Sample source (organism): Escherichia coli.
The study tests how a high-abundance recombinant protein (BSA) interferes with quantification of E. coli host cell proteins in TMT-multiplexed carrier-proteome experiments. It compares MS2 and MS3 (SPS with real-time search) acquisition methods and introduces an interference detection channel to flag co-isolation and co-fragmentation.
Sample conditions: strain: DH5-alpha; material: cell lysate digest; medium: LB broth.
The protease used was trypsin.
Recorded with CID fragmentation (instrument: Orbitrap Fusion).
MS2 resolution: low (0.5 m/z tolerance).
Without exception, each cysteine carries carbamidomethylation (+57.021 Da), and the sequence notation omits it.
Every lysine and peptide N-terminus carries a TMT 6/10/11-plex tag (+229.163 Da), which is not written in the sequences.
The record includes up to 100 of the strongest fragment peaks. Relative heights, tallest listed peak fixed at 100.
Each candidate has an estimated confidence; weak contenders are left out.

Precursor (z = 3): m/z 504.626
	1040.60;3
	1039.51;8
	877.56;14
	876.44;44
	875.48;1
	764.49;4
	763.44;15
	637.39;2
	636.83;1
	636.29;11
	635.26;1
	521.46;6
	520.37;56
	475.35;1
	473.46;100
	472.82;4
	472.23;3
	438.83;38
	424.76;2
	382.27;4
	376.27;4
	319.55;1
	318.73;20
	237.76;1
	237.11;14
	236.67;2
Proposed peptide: EFEQIYPK
Confidence: confident
Could also be: nothing close
Elemental formula: C66[13C]8H112N12[15N]2O19
Calculated monoisotopic mass: 1510.8437 Da
Matched intensity: 89%
Backbone bonds with an ion: 4 of 7
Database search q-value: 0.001
Organism: Escherichia coli
Observed mass: 1510.856 Da
Order not shown by the fragments: E1-Q4
Peak labels: 376.27 is y1; 473.46 is y2; 237.11 is y2²⁺; 636.29 is y3; 318.73 is y3²⁺; 763.44 is b4; 382.27 is b4²⁺; 876.44 is b5; 438.83 is b5²⁺; 1039.51 is b6; 520.37 is b6²⁺; 764.49 is b4 M+1; 1040.60 is b6 M+1